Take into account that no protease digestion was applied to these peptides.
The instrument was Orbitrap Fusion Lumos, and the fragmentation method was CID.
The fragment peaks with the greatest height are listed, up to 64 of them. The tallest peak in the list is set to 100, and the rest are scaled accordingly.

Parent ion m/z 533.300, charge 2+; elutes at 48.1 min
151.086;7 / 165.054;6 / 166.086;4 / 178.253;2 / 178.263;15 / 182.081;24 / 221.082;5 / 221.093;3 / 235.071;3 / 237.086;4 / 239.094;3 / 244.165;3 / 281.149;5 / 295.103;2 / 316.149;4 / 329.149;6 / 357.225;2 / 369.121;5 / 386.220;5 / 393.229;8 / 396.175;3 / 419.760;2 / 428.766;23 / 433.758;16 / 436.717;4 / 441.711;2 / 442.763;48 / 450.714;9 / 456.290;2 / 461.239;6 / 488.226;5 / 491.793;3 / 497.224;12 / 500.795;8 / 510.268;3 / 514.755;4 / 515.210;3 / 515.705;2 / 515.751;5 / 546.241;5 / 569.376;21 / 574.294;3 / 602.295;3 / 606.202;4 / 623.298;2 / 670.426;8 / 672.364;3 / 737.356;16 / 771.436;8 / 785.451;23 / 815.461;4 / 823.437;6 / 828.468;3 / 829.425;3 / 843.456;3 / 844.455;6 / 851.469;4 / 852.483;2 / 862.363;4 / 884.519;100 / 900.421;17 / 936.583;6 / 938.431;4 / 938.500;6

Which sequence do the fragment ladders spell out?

The precursor has m/z 533.300 and charge 2+, which gives a neutral mass of 1064.585 Da.

y series read C-terminus first; origin at water plus a proton (19.018):
y1 182.081: +163.063 = Y
y2 281.149: +99.068 = V
y3 396.175: +115.026 = D
y4 497.224: +101.049 = T
How far from the last y ion to MH+? 568.37 = a gap, left open

b ions in order from the N-terminus, measured from a proton (1.007):
b? 357.225: +356.218 = a gap, left open
b? 456.290: +99.065 = V
b? 569.376: +113.086 = L/I
b? 670.426: +101.050 = T
b? 785.451: +115.025 = D
b? 884.519: +99.068 = V
Remaining mass between the last b ion and MH+ - H2O: 163.06 = Y

What the steps support is {356.218}VLTDVY; they leave the rest open. L is written for L/I.

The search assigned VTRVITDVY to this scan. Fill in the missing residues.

356.218 Da is VTR, whose residues add up to 356.217.
Peptide mass: 1064.587 Da (calculated).

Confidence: very high
Explained peaks: 182.081 y(1); 281.149 y(2); 316.149 internal-TDV; 357.225 b(3); 393.229 b(7)²⁺; 396.175 y(3); 433.758 b(8)-H2O²⁺; 442.763 b(8)²⁺; 456.290 b(4); 497.224 y(4); 569.376 b(5); 670.426 b(6); 785.451 b(7); 884.519 b(8)